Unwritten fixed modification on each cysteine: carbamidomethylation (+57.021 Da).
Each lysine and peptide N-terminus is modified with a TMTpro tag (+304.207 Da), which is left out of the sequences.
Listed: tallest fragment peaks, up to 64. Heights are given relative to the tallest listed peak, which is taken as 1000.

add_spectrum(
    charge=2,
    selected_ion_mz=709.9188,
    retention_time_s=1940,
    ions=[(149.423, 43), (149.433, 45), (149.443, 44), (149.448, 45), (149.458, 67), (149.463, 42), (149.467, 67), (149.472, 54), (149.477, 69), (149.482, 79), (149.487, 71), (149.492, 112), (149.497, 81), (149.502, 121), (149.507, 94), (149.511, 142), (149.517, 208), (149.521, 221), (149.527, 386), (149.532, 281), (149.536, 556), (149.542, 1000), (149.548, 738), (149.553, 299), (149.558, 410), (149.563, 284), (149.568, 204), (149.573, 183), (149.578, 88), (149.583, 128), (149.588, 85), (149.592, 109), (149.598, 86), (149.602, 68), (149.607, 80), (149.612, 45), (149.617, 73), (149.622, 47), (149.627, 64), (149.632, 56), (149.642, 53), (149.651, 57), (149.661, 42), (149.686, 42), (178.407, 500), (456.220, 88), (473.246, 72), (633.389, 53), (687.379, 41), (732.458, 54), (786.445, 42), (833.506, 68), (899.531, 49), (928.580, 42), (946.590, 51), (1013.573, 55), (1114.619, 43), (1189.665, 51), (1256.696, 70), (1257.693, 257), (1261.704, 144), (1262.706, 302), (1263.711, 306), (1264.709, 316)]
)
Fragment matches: {"y4-NH3": 456.220, "y4": 473.246, "b5": 833.506, "y9": 1013.573, "b4": 732.458, "b3": 633.389, "b6": 946.590, "y8": 899.531, "y7": 786.445, "b6-H2O": 928.580, "y6": 687.379}
Top hit: TNLVTLPNSR - probable
Modifications: only the fixed ones
Molecular formula: C55[13C]7H108N16[15N]2O19
Precursor error: +1.2 ppm
Share of listed intensity explained: 6%
Cleavages seen: 6 of 9
Source protein: E3 ubiquitin-protein ligase UBR5 (UBR5, O95071)
Position in protein: 1262-1271
Species: Homo sapiens
Measured neutral mass: 1417.823 Da
Specificity: one end was not made by the enzyme
Order not shown by the fragments: P7-R10

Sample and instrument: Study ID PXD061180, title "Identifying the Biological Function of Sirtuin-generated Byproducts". Taxonomy: Homo sapiens. Sample conditions: strain: HCT116; material: cell lysate; extract: soluble fraction after 48-58 °C heat gradient; multiplexed treatments: water control, O-acetyl-ADP-ribose, ADP-ribose, nicotinamide, NAD, AMP (1 mM each). Enzymatic digestion was performed using trypsin. Note that the data were acquired on Orbitrap Fusion Lumos with HCD fragmentation.